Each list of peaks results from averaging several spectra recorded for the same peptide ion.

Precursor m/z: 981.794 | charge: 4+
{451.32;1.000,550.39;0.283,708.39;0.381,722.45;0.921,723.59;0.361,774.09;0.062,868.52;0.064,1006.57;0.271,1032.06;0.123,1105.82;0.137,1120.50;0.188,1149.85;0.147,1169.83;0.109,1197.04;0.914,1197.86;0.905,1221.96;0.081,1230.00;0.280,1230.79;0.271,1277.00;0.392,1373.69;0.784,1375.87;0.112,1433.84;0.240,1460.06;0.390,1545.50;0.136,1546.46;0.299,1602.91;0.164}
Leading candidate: [iTRAQ8plex]-C[Carbamidomethyl]VPSLNLGDIPK[iTRAQ8plex]EPTYVPTEVGDINGVK[iTRAQ8plex] (confidence 90%)
Modified residues: an iTRAQ 8-plex tag on the N-terminus, carbamidomethylation on C1, an iTRAQ 8-plex tag on K12 and an iTRAQ 8-plex tag on K28
Calculated mass: 3923.1482 Da
Explained intensity: 42%
Bond coverage: 6 of 27
Species: Arabidopsis thaliana
Order not shown by the fragments: C1-I10, P11-Y16, V17-E20, G22-G26
Labelled peaks:
- 451.32: y1
- 550.39: y2
- 1006.57: y7
- 1105.82: y8
- 1197.04: b16²⁺
- 1373.69: b10
- 1460.06: b21²⁺

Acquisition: The sample material stems from Arabidopsis thaliana. The fragments were produced by CID. Expect fragment mass errors of up to 0.5 m/z.